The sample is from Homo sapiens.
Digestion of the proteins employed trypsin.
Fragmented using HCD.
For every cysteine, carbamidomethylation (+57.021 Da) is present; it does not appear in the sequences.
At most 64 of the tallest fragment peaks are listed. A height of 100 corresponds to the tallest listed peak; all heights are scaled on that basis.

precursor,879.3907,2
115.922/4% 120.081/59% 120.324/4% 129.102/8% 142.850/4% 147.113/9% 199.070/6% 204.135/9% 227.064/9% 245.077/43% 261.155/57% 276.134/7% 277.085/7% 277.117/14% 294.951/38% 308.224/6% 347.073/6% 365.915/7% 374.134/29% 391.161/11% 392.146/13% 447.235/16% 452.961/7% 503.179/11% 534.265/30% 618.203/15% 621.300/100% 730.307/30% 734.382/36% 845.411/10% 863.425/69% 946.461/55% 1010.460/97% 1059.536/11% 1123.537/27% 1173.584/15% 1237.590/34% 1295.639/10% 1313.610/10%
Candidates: {"EDFENIM(ox)EISSWGGK": 0.99}
Formula: C76H112N18O28S
Bond coverage: 13 of 14
Source protein: Replication factor C subunit 1 (RFC1, P35251)
Species: Homo sapiens
Neutral mass: 1756.767 Da
Ion assignments:
| m/z | ion |
|---|---|
| 147.113 | y1 |
| 204.135 | y2 |
| 261.155 | y3 |
| 447.235 | y4 |
| 534.265 | y5 |
| 621.300 | y6 |
| 734.382 | y7 |
| 863.425 | y8 |
| 1010.460 | y9 |
| 1123.537 | y10 |
| 1237.590 | y11 |
| 245.077 | b2 |
| 392.146 | b3 |
| 129.102 | y1-H2O |
| 845.411 | y8-H2O |
| 946.461 | y9-CH4SO |
| 1173.584 | y11-CH4SO |
| 227.064 | b2-H2O |
| 374.134 | b3-H2O |
| 503.179 | b4-H2O |
| 618.203 | b5-NH3 |
| 730.307 | b6-H2O |
| 277.085 | int M(ox)E |
| 277.117 | int FE |
| 391.161 | int FEN |
| 120.081 | imm F |